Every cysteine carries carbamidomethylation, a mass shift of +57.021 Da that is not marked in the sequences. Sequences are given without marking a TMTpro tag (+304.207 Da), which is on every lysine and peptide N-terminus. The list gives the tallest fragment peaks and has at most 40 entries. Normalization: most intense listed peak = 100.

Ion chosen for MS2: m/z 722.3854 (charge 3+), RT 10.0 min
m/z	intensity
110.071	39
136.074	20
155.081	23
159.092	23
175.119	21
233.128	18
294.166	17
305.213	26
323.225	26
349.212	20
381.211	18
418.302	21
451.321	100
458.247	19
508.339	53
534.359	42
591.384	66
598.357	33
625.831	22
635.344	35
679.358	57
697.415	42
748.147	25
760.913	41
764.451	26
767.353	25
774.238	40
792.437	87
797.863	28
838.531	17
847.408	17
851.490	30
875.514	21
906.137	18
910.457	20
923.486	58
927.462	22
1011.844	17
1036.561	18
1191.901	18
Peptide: ETSGLMLDVGPYM(+15.99)K (99%)
Modifications: oxidation on M13
Elemental formula: C83[13C]14H159N17[15N]4O29S2
Theoretical neutral mass: 2164.1405 Da
Intensity explained: 47%
Backbone bonds with an ion: 8 of 13
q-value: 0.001
Protein: Phospholysine phosphohistidine inorganic pyrophosphate phosphatase (LHPP, Q9H008)
Species: Homo sapiens
Peak identities: 451.321 is y1 | 792.437 is b5 | 923.486 is b6 | 679.358 is b4 | 534.359 is y2-64 | 697.415 is y3-64 | 598.357 is y2 | 851.490 is y5-64 | 764.451 is a5 | 305.213 is intact tag | 136.074 is immonium Y | 349.212 is y3-64^2 | 458.247 is y5^2 | 1036.561 is b7 | 381.211 is y3^2

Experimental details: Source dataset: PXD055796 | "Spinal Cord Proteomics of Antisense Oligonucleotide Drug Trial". The origin of the sample is Homo sapiens. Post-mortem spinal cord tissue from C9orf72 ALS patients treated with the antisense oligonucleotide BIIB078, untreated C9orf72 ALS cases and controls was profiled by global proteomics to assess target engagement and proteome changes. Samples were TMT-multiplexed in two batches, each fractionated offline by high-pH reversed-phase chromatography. Experimental condition: run type: fraction series; material: spinal cord tissue; extract: high-pH reversed-phase peptide fraction; fraction: 87. The digesting enzyme was trypsin. Mass spectrometer: Orbitrap Astral. Fragmentation method: HCD.